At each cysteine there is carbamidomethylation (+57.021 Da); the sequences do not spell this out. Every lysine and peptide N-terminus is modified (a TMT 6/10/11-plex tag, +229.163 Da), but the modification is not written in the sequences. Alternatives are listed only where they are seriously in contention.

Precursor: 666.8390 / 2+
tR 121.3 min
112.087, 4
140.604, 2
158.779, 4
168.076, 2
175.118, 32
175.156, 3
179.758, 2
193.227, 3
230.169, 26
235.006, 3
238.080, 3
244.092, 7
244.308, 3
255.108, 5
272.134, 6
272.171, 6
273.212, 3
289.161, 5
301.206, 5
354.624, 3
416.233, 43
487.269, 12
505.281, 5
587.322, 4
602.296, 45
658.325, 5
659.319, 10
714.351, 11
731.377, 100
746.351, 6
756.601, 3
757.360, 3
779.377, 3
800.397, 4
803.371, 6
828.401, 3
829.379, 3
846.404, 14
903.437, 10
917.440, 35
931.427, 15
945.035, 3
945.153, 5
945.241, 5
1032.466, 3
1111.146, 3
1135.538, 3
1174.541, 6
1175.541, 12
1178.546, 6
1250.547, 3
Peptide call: ADADGSGQLNR
Conf.: 0.99
Formula: C50[13C]4H90N17[15N]O21 | Calculated mass: 1331.6632 Da | Cleavages seen: 10 of 10 | Order taken from the database: none
What each peak is: Imm-R-NH3 (112.087) | y(1) (175.118) | intact tag (230.169) | int ADG (244.092) | y(2)-NH3 (272.134) | a(1) (273.212) | y(2) (289.161) | b(1) (301.206) | b(2) (416.233) | b(3) (487.269) | y(5) (587.322) | b(4) (602.296) | precursor-NH3++ (658.325) | b(5) (659.319) | y(7)-NH3 (714.351) | y(7) (731.377) | b(6) (746.351) | b(7) (803.371) | y(8)-H2O (828.401) | y(8)-NH3 (829.379) | y(8) (846.404) | a(8) (903.437) | y(9) (917.440) | b(8) (931.427) | y(10) (1032.466)

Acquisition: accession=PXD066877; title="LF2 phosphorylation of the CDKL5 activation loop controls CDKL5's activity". The sample was sourced from Chlamydomonas reinhardtii. Recorded for this sample: method: TMT 6-plex, Q Exactive Plus. Digest: trypsin. For these spectra the fragmentation method was HCD.